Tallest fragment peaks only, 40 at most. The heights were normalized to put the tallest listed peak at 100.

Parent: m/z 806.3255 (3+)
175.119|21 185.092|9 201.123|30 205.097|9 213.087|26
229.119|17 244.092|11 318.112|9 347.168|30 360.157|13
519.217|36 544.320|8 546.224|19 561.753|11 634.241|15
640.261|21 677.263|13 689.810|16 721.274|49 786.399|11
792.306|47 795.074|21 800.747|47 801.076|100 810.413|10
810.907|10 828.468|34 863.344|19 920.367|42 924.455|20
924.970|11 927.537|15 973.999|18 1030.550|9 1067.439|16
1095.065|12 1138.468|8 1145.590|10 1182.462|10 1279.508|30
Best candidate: DLMDAMFGADAPDFGAASDGDGDR
How sure: very high
Mods: none | Elemental formula: C99H145N27O40S2 | Calculated monoisotopic mass: 2415.9584 Da | Precursor error: -1.5 ppm | Protein: phosphoglucomutase (alpha-D-glucose-1,6-bisphosphate-dependent) (Pden_4423, A1BAE3) | Protein positions: 259-282 | Protein's organism: Paracoccus denitrificans
Fragment assignments:
721.274 y7
792.306 y8
920.367 y10
519.217 y5
1279.508 y13
201.123 a2
347.168 y3
213.087 int(PD)
175.119 y1
640.261 y13²⁺
546.224 b5
863.344 y9
229.119 b2
1067.439 y11
634.241 y6
677.263 b6
360.157 b3
244.092 int(GAD)
1182.462 y12
205.097 int(FG)
185.092 int(PD-CO)
318.112 int(MDA)
1138.468 b11

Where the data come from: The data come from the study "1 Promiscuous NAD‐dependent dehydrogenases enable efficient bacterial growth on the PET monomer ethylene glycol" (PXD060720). The sample comes from Paracoccus denitrificans SD1. Recorded for this sample: material: cells. Protein cleavage by trypsin. Instrument used: Orbitrap Exploris 480. Fragmentation used: HCD.